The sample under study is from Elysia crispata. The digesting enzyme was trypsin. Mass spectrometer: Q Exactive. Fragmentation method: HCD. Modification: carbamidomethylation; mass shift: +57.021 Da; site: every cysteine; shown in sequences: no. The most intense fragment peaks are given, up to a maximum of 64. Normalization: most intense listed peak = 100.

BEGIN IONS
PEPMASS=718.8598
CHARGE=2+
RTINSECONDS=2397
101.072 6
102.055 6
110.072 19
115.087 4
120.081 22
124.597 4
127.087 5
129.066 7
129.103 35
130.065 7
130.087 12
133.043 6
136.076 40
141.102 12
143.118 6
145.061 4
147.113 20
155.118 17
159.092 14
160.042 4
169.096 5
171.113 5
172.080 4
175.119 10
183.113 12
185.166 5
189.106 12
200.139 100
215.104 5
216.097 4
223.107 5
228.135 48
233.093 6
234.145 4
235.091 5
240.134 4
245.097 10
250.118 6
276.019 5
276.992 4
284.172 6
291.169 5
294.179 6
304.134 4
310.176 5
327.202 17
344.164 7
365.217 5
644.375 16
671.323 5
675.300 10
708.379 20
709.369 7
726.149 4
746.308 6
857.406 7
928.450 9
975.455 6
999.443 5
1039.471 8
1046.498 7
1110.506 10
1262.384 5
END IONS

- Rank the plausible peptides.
  #1 NIVATDDPM[Oxidation]VAFK - secure

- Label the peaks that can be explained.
  120.081 immonium F; 129.103 y1-18; 130.087 y1-17; 147.113 y1; 200.139 a2; 228.135 b2; 294.179 y2; 310.176 b3-17; 327.202 b3; 344.164 int. PM[Oxidation]V; 365.217 y3; 644.375 y6-64; 708.379 y6; 1039.471 y9; 1110.506 y10

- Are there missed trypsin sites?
  No missed cleavages.

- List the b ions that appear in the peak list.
  b2 and b3.

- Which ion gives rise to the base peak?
  Identity of m/z 200.139: a2 - the first 2 residues (NI), charge 1+, minus CO.

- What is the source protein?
  Malate dehydrogenase (RRG08_027154, A0AAE1D625), residues 67 to 79.